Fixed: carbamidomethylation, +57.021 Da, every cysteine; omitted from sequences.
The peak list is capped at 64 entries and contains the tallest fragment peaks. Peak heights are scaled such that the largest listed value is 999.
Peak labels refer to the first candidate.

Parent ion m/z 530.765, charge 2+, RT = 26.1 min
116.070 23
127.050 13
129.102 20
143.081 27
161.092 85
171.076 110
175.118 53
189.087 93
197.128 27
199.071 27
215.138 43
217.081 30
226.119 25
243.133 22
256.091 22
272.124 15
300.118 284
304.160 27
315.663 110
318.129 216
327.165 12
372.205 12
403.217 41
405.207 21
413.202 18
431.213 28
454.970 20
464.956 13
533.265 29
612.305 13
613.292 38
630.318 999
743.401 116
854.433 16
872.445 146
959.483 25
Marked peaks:
a2: 161.092
b2-H2O: 171.076
y1: 175.118
b2: 189.087
int SE-H2O: 199.071
int EI-CO: 215.138
int SE: 217.081
int PQ: 226.119
int EI: 243.133
b3-H2O: 300.118
y2: 304.160
y5 2+: 315.663
b3: 318.129
int PQT: 327.165
y6 2+: 372.205
a4: 403.217
y3: 405.207
b4-H2O: 413.202
b4: 431.213
y4: 533.265
y5-H2O: 612.305
y5-NH3: 613.292
y5: 630.318
y6: 743.401
y7-H2O: 854.433
y7: 872.445
y8: 959.483
Best hit: TSEIPQTER
P(correct): 99%
Lower-ranked matches: none found
Modified residues: none
Cleavages seen: 8 of 8
Protein match: SAP domain-containing ribonucleoprotein (SARNP, P82979)
Order not fixed by the main ion series: none

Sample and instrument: The sample was taken from Homo sapiens. Which fragmentation method? HCD.